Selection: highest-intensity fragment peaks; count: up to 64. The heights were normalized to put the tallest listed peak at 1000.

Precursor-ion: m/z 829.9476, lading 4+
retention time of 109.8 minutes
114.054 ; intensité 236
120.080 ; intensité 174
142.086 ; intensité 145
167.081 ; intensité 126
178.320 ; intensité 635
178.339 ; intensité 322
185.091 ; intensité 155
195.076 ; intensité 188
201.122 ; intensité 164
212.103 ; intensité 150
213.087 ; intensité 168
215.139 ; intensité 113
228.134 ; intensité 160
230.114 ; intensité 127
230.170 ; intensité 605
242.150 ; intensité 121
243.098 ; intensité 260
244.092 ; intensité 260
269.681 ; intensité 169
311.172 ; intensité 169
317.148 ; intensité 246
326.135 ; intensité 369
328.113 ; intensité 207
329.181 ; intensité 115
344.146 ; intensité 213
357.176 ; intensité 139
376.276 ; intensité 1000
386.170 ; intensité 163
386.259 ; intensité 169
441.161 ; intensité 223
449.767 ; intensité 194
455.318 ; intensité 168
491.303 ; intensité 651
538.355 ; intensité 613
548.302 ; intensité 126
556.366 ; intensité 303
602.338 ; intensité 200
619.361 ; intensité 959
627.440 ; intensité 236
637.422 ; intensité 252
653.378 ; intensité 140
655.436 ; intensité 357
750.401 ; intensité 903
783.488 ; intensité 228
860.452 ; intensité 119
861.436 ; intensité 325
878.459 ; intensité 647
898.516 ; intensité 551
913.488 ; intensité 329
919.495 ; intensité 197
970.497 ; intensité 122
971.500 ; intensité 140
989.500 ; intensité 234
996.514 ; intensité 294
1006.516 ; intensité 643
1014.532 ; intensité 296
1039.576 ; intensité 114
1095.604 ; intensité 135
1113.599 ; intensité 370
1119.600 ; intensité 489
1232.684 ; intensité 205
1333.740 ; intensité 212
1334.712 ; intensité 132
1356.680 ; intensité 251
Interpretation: (ac)-AETDPK(tmt)TVQDLTSVVQTLLQQMQDK(tmt)
Assignment confidence: 99%
Calculated monoisotopic mass: 3315.7638 Da
Cleavages seen: 16 of 24
Source protein: Heat shock factor-binding protein 1 (HSBP1, O75506)
Residues: 2-26
Precursor neutral mass: 3315.761 Da
Fragment ions:
ion	m/z
y1	376.276
y2	491.303
y3	619.361
y4	750.401
y5	878.459
y6	1006.516
y7	1119.600
y8	1232.684
y9	1333.740
b1	114.054
b2	243.098
b3	344.146
b6	913.488
b7	1014.532
b8	1113.599
b10	1356.680
y3-NH3	602.338
y5-H2O	860.452
y5-NH3	861.436
y6-NH3	989.500
b3-H2O	326.135
b4-H2O	441.161
b7-H2O	996.514
b8-H2O^2+	548.302
b15-H2O^2+	919.495
DP-CO internal	185.091
TV internal	201.122
QT-H2O internal	212.103
DP internal	213.087
LT internal	215.139
VQ internal	228.134
QT internal	230.114
LQ internal	242.150
QD internal	244.092
TVQ-H2O internal	311.172
TVQ internal	329.181
QDL internal	357.176
PK(tmt) internal	455.318
PK(tmt)T-H2O internal	538.355
PK(tmt)T internal	556.366
PK(tmt)TV internal	655.436
PK(tmt)TVQ internal	783.488
PK(tmt)TVQD internal	898.516
intact tag	230.170

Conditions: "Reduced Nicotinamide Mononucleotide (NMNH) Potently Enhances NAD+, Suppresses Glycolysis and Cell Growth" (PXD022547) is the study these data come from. This sample is of Homo sapiens origin. Recorded for this sample: material: cultured cells. Digestion: trypsin. Spectra from Orbitrap Fusion Lumos, fragmentation method HCD.